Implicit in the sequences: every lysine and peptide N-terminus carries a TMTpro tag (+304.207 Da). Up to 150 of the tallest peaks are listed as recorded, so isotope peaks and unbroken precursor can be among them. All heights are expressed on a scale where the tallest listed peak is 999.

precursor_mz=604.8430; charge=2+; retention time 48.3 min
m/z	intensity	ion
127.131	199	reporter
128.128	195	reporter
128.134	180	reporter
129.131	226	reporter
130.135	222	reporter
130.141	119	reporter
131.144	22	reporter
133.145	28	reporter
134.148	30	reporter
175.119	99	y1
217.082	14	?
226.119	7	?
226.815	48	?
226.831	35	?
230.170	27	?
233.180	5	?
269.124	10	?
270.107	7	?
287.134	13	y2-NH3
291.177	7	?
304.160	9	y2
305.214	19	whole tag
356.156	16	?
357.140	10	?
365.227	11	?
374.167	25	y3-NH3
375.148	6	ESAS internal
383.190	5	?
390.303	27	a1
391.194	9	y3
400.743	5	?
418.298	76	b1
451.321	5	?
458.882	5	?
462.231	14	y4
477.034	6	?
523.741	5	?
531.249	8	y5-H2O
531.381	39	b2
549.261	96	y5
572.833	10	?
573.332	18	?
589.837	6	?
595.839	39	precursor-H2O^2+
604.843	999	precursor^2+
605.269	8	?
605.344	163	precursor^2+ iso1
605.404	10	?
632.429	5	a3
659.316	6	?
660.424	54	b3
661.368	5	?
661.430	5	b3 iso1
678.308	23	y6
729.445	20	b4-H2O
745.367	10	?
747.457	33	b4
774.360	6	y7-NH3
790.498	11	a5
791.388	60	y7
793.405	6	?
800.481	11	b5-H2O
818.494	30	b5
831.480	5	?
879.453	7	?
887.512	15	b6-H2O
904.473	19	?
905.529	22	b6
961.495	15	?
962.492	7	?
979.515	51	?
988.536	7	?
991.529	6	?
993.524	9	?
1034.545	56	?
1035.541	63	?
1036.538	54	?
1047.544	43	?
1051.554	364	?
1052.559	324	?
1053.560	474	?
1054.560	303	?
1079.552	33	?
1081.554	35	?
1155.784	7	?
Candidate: LIESASER
Conf.: 0.99
Lower-ranked matches: none
Molecular formula: C45[13C]7H90N12[15N]2O18
Calculated monoisotopic mass: 1207.6733 Da
Bonds covered: 7 of 7
Taxon: Bdellovibrio bacteriovorus
Residues whose order the peaks leave open: none

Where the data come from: Sample organism: Bdellovibrio bacteriovorus HD100. Sample details: strain: HD100 and K-12 MG1655; material: cell pellet; genotype: wild type; medium: Ca/HEPES buffer. Cleavage enzyme: trypsin. The experiment used Orbitrap Fusion Lumos as its mass spectrometer.